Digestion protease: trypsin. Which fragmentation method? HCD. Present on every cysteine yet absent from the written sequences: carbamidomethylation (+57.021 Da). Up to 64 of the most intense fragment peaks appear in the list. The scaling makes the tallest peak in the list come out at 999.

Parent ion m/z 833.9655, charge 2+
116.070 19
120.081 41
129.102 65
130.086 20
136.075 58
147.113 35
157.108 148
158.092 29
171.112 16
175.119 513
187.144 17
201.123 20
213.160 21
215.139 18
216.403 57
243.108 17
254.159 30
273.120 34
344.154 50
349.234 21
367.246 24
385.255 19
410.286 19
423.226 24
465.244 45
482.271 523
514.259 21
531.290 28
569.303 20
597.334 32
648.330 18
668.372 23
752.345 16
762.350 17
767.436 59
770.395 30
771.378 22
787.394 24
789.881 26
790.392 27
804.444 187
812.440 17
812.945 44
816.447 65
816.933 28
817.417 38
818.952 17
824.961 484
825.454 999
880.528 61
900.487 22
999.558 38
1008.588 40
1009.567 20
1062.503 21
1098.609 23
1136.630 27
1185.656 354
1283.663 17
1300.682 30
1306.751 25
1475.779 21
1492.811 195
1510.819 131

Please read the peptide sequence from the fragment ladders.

A precursor at m/z 833.9655 with charge 2+ means a neutral mass of 1665.916 Da.

Take water plus a proton (19.018) as the start and read the y series from the C-terminus:
y1 175.119: +156.101 = R
y 531.290: +356.171 = an unread stretch
y 900.487: +369.197 = an unread stretch
y 999.558: +99.071 = V
y 1185.656: +186.098 = a gap (could be W, or S + V, in either order)
y 1300.682: +115.026 = D
y 1510.819: +210.137 = a gap (could be L/I + P, in either order)
From the final y ion to the full peptide (MH+): 156.10 = R

From the N-terminus, the b series, with one proton (1.007) as its origin:
b2 254.159: +253.152 = a gap (could be P + R, in either order)
b3 367.246: +113.087 = L/I
b4 482.271: +115.025 = D
b5 569.303: +87.032 = S
b6 668.372: +99.069 = V
b7 767.436: +99.064 = V
b8 880.528: +113.092 = L/I
b9 1008.588: +128.060 = Q
b10 1136.630: +128.042 = Q
b12 1306.751: +170.121 = a gap (could be A + V, or G + L/I, in either order)
b 1492.811: +186.060 = a gap (could be W, or A + D, or E + G, in either order)
Going from the last b ion to the whole peptide (MH+ minus water): 156.10 = R

Between the cleavages of b 254.159 and y 1510.819, by the precursor mass: 97.05 = P

The steps fix RPLDSVVLQQ<gap 170.121><gap 186.060>R, where a mass stands for residues that they leave open. Any L could be I.

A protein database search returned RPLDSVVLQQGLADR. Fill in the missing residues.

GL weighs 170.106, for the gap of 170.121.
AD weighs 186.064, for the gap of 186.060.
The peptide's calculated mass is 1665.916 Da.

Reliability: 0.99
Peak identities: y1-H2O (157.108) | y1-NH3 (158.092) | int GL (171.112) | y1 (175.119) | int VL (213.160) | b2 (254.159) | y2-NH3 (273.120) | y3-NH3 (344.154) | b3-H2O (349.234) | b3 (367.246) | b4-NH3 (465.244) | b4 (482.271) | y5-NH3 (514.259) | y5 (531.290) | b5 (569.303) | b11 2+ (597.334) | b6 (668.372) | b7 (767.436) | precursor-H2O 2+ (824.961) | precursor-NH3 2+ (825.454) | b8 (880.528) | y8 (900.487) | y9 (999.558) | b9 (1008.588) | b10 (1136.630) | y11 (1185.656) | y12-NH3 (1283.663) | y12 (1300.682) | b12 (1306.751) | b14-NH3 (1475.779) | b14 (1492.811) | y14 (1510.819)